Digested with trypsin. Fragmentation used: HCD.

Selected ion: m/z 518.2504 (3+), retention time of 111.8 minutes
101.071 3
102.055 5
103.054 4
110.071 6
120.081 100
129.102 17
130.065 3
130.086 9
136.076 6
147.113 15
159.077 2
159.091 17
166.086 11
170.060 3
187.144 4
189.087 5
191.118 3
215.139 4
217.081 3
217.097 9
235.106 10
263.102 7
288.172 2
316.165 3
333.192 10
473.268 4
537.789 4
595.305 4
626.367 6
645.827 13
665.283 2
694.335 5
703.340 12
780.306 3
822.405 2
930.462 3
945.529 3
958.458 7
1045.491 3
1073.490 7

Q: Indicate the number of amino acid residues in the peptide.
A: It contains 12 residues.

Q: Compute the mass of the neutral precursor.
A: First m/z − 1.00728, then × 3: 1551.729 Da.

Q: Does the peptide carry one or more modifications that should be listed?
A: No, none to report.

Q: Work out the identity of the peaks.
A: 147.113 is y1+; 333.192 is y2+; 626.367 is y5+; 945.529 is y7+; 473.268 is y7++; 537.789 is y8++; 595.305 is y9++; 645.827 is y10++; 703.340 is y11++; 263.102 is b2+; 129.102 is y1-H2O+; 130.086 is y1-NH3+; 316.165 is y2-NH3+; 694.335 is y11-H2O++; 235.106 is a2+; 189.087 is internal DT-CO; 217.081 is internal DT; 102.055 is Imm-E; 120.081 is Imm-F; 136.076 is Imm-Y; 159.091 is Imm-W

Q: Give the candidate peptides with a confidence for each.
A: FDTDEYRPPVWK, 99%